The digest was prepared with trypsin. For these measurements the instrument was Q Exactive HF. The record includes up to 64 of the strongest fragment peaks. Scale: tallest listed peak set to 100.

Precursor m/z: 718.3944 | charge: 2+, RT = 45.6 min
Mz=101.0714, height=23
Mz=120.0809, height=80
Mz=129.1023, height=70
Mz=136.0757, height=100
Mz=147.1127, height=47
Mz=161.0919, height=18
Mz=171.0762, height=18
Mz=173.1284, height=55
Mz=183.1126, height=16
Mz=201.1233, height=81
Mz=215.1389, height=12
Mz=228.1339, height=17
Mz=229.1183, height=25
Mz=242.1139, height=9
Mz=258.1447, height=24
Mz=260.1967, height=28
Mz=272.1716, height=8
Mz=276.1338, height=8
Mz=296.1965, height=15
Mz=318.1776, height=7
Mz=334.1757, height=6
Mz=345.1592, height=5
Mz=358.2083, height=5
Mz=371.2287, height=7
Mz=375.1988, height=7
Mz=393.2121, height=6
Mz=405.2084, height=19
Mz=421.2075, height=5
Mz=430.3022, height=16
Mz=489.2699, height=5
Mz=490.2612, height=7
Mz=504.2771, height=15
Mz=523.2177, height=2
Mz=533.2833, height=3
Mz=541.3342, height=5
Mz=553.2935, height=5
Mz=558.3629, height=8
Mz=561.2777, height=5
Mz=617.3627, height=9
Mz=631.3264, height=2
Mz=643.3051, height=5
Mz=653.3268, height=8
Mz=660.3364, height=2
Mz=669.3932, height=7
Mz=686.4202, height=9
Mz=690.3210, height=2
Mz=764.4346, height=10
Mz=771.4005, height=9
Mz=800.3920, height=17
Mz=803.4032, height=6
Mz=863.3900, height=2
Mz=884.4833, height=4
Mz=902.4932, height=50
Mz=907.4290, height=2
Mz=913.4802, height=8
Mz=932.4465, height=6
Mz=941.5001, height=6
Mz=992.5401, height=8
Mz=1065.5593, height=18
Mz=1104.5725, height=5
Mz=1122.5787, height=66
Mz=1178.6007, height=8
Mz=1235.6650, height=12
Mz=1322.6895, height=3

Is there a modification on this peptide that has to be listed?
No modification to report.

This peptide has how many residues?
Peptide length = 13 residues.

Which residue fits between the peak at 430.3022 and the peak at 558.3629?
The spacing of 128.0607 matches glutamine (Q), whose residue mass is 128.0586.

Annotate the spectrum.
[(147.1127, "y1 +K"), (260.1967, "y2 +L"), (430.3022, "y4 +GI"), (558.3629, "y5 +Q"), (686.4202, "y6 +Q"), (902.4932, "y8 +TD"), (1065.5593, "y9 +Y"), (533.2833, "y9 2+"), (1122.5787, "y10 +G"), (1235.6650, "y11 +L"), (1322.6895, "y12 +S"), (201.1233, "b2 +LS"), (371.2287, "b4 +LG"), (129.1023, "y1-H2O"), (541.3342, "y5-NH3"), (669.3932, "y6-NH3"), (884.4833, "y8-H2O"), (1104.5725, "y10-H2O"), (183.1126, "b2-H2O"), (296.1965, "b3-H2O"), (173.1284, "a2"), (258.1447, "SLG internal"), (334.1757, "LGY internal"), (421.2075, "SLGY internal"), (101.0714, "immonium Q"), (136.0757, "immonium Y")]

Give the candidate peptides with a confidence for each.
#1 LSLGYTDQQGILK	very strong, 99%